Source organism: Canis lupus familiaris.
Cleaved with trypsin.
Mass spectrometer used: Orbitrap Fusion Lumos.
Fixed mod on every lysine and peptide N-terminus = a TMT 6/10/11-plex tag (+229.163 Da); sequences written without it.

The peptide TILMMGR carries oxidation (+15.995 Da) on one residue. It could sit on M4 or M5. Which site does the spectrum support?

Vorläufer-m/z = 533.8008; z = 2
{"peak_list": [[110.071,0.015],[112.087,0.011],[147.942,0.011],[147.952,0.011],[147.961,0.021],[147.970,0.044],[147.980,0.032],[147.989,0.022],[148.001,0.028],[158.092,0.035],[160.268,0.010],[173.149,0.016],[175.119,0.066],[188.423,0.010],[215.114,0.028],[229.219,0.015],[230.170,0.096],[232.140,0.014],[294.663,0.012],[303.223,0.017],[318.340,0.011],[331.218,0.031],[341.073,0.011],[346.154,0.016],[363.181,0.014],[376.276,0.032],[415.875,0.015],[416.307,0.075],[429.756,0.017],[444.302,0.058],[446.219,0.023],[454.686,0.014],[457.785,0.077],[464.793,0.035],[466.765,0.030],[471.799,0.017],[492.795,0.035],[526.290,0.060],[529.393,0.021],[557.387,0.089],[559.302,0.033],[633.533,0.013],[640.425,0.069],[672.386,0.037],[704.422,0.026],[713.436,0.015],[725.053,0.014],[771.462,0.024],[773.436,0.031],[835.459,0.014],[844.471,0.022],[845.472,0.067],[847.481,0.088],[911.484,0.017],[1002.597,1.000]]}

Ion(s) y3 at 363.181 and b4 at 704.422: match for M4, no match for M5. It sits on M4: TILM[+15.9949]MGR.

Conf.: 99%
Fragment assignments: {"112.087": "immonium R-NH3", "158.092": "y1-NH3", "175.119": "y1", "215.114": "y2-NH3", "230.170": "tag ion", "232.140": "y2", "303.223": "a1", "331.218": "b1", "346.154": "y3-NH3", "363.181": "y3", "416.307": "a2", "444.302": "b2", "446.219": "y4-CH4SO", "529.393": "a3", "557.387": "b3", "559.302": "y5-CH4SO", "640.425": "b4-CH4SO", "672.386": "y6-CH4SO", "704.422": "b4", "771.462": "b5-CH4SO", "835.459": "b5"}